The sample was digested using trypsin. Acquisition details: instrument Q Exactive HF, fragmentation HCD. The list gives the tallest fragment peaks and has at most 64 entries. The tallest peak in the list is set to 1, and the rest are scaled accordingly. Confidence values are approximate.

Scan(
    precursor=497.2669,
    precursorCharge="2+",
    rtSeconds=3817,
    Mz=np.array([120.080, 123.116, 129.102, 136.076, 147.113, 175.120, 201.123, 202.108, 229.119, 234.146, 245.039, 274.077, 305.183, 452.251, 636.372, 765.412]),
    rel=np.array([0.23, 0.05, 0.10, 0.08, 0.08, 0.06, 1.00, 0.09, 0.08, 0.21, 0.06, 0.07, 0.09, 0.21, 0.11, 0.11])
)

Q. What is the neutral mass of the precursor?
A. Using (m/z − 1.00728) × 2, the mass is 992.519 Da.

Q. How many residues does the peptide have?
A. 9 amino acid residues.

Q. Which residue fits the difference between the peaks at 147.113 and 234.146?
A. The observed gap, 87.033, agrees with the residue mass of serine (S), 87.032.

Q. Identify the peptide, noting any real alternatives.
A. DLEAIFASK
Confidence: 99%
Runners-up: n/a

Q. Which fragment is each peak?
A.
120.08 F immonium
129.10 y1-H2O
147.11 y1
201.12 a2
229.12 b2
234.15 y2
305.18 y3
452.25 y4
636.37 y6
765.41 y7

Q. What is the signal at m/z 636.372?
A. m/z 636.372 is y6: the last 6 residues (AIFASK), charge 1+.

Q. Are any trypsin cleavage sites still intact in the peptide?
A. There are none.

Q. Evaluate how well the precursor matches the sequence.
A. The calculated m/z comes out at 497.2662, for an error of +1.4 ppm.